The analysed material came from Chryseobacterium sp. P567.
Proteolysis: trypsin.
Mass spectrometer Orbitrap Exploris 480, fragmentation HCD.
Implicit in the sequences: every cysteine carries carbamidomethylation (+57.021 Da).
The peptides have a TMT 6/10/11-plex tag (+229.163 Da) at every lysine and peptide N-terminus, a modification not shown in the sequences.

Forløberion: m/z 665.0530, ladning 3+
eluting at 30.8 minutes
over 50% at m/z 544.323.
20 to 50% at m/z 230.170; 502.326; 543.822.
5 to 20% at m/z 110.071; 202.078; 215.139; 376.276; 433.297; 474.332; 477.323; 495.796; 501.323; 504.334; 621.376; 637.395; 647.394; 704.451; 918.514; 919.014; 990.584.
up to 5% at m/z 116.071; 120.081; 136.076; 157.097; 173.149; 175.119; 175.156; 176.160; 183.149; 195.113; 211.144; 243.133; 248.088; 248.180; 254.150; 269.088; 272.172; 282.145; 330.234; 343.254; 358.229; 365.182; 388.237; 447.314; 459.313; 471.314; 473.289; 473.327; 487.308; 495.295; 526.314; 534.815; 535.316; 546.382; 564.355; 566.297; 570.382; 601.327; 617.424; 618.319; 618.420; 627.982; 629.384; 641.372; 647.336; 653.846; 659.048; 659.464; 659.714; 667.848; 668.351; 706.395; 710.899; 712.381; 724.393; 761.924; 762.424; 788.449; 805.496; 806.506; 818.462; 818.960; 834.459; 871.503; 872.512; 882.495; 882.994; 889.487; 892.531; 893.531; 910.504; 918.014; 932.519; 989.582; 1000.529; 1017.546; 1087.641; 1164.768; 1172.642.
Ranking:
1. QIVANAGGEGSVIVAK plus a sodium ion in place of a proton (+21.982 Da), site not determined (possible)
Precursor neutral mass: 1992.137 Da
Fragment annotation:
* 376.276 = y_1
* 447.314 = y_2
* 546.382 = y_3
* 659.464 = y_4
* 330.234 = y_4(2+)
* 761.924 = y_14(2+)
* 818.462 = y_15(2+)
* 358.229 = b_1
* 471.314 = b_2
* 570.382 = b_3
* 668.351 = y_12-17(2+)
* 659.048 = p-18(3+)
* 230.170 = intact tag
* 818.960 = y_15(2+) isotope